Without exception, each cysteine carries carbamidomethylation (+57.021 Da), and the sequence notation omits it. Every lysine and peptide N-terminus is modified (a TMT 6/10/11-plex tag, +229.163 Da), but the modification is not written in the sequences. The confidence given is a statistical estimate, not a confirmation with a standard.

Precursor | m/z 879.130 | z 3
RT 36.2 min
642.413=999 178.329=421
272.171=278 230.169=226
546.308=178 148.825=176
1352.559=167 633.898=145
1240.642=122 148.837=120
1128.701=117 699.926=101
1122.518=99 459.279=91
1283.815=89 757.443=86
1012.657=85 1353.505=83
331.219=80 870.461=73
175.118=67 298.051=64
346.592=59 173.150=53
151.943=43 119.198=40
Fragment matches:
m/z 175.118: y1 +R
m/z 272.171: y2 +P
m/z 1283.815: y7
m/z 642.413: y7++
m/z 699.926: y8++ +D
m/z 757.443: y9++ +D
m/z 331.219: b1 +T
m/z 459.279: b2 +Q
m/z 546.308: b3 +S
m/z 1122.518: b8
m/z 1352.559: b10 +DD
m/z 633.898: y7-NH3++
m/z 1012.657: internal PAKKE
m/z 230.169: tag ion
Candidates:
- TQSPCFGDDDPAKKEPR [secure]
Modifications: only the fixed ones
Formula: C105[13C]12H186N27[15N]3O36S
Bond coverage: 8 of 16
Protein's organism: Homo sapiens
Precursor neutral mass: 2634.368 Da
Order taken from the database: P4-D8, P11-E15

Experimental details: This one is from Homo sapiens. Experimental condition: material: cultured cells. The proteins were cleaved with trypsin. MS/MS on Orbitrap Fusion Lumos, fragmentation by HCD.